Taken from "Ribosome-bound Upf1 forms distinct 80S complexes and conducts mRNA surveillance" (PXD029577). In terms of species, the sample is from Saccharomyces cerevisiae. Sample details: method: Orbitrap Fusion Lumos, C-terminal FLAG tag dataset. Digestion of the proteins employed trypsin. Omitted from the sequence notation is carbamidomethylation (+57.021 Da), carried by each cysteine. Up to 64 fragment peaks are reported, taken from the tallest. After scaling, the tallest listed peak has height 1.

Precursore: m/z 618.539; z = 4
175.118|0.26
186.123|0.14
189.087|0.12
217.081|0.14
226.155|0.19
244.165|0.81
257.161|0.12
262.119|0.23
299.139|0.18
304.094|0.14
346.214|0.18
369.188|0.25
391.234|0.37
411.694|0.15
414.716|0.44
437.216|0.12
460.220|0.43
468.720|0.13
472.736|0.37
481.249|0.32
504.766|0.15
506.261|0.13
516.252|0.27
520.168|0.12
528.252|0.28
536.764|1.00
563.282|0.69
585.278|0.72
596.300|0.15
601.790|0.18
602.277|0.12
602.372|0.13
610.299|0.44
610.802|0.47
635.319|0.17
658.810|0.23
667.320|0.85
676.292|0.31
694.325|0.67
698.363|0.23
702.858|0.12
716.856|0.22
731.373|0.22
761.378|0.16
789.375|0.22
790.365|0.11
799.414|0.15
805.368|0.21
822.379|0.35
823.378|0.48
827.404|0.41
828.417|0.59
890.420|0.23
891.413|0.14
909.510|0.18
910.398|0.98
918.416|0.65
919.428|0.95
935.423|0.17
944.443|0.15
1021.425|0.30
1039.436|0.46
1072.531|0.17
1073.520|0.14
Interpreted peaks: {"244.165": "y2", "391.234": "y3", "506.261": "y4", "563.282": "y5", "694.325": "y6", "910.398": "y8", "1039.436": "y9", "437.216": "b7²⁺", "472.736": "b8²⁺", "1072.531": "b9", "536.764": "b9²⁺", "610.299": "b10²⁺", "667.320": "b11²⁺", "716.856": "b12²⁺", "226.155": "y2-H2O", "1021.425": "y9-H2O", "528.252": "b9-NH3²⁺", "601.790": "b10-NH3²⁺", "658.810": "b11-NH3²⁺", "189.087": "internal ES-CO", "217.081": "internal ES", "262.119": "internal FN", "304.094": "internal MGD", "610.802": "b10²⁺ isotope"}
Possible sequences:
  KTERPM(ox)NAQFNVESEMGDFPK [99%]
Calculated monoisotopic mass: 2470.1257 Da; Explained intensity: 48%; Cleavages seen: 12 of 20; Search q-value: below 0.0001; From protein: ATP-dependent helicase NAM7 (NAM7, P30771); Location: 856-876; Protein's organism: Saccharomyces cerevisiae